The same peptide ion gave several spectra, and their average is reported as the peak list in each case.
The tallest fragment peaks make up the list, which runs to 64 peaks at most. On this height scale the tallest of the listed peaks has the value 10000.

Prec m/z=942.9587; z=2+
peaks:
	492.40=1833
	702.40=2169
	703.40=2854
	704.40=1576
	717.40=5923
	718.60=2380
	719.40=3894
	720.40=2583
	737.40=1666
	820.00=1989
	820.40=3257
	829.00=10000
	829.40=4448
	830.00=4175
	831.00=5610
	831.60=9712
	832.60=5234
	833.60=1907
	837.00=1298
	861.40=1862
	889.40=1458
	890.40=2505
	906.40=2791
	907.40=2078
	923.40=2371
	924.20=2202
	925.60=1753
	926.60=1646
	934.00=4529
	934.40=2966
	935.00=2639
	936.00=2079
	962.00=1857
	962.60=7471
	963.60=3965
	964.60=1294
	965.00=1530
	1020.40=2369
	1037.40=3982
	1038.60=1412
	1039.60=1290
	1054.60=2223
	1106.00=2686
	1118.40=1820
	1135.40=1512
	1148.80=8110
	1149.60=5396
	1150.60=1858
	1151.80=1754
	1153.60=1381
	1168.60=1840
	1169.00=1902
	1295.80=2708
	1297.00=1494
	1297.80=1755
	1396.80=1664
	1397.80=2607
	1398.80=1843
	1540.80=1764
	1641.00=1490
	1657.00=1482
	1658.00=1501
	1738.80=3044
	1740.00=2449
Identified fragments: 492.40: y4, 717.40: y6, 831.60: y7, 962.60: y8, 1148.80: y9, 1295.80: y10, 1396.80: y11, 1657.00: y13, 829.00: y13(2+), 737.40: b6, 923.40: b7, 1054.60: b8, 1168.60: b9, 1540.80: b12, 1738.80: b14, 719.40: b6-18, 906.40: b7-17, 934.00: p-18(2+), 718.60: y6 iso1, 832.60: y7 iso1, 907.40: b7-17 iso1, 963.60: y8 iso1, 1297.00: y10 iso1, 1658.00: y13 iso1, 1740.00: b14 iso1
Candidates, best first:
#1 NNPYTFWMNPQFVVK [99%]
Molecular formula: C90H125N21O22S; Calculated mass: 1883.9029 Da; Share of listed intensity explained: 50%; Backbone bonds with an ion: 10 of 14

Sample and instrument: Derived from Danio rerio. Spectra were acquired by CID fragmentation. Fragment m/z values are accurate only to about 0.5.